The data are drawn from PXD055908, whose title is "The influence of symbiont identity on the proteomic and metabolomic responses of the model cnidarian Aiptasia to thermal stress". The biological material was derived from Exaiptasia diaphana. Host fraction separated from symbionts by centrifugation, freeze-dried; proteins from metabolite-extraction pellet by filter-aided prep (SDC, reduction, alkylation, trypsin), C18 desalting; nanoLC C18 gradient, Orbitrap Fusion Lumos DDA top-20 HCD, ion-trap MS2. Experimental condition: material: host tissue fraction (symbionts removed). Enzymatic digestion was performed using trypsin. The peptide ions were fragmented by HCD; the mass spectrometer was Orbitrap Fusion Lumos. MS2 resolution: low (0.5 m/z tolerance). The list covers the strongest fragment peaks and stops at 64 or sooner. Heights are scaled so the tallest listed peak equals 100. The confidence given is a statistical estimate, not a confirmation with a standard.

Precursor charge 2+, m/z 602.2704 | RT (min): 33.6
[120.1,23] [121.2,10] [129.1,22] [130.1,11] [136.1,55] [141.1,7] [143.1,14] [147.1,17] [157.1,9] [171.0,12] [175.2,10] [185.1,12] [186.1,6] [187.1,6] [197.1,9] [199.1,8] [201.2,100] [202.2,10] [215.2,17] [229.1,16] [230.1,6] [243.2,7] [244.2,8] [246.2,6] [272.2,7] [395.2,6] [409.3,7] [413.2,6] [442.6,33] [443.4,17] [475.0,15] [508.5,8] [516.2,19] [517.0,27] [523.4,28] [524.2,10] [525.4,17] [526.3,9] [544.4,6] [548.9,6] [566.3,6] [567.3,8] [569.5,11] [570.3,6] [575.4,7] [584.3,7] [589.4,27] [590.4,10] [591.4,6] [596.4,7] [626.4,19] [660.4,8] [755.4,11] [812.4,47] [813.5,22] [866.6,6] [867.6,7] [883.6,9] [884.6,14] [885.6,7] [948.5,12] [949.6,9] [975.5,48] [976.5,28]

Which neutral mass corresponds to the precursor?
A neutral mass of 1202.526 Da follows from (m/z − 1.00728) × 2.

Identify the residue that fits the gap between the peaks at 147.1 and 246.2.
Difference 99.1, in line with valine (V) (residue mass 99.1).

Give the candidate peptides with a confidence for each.
1. DIYGEGC[Carbamidomethyl]YVK [near certain, 99%]

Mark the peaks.
129.1 [y1-H2O], 136.1 [imm(Y)], 147.1 [y1], 201.2 [a2], 229.1 [b2], 246.2 [y2], 409.3 [y3], 626.4 [y5], 755.4 [y6], 812.4 [y7], 813.5 [y7 M+1], 975.5 [y8], 976.5 [y8 M+1]

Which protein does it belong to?
Tetraspanin (A0A913YU45), residues 136 to 145.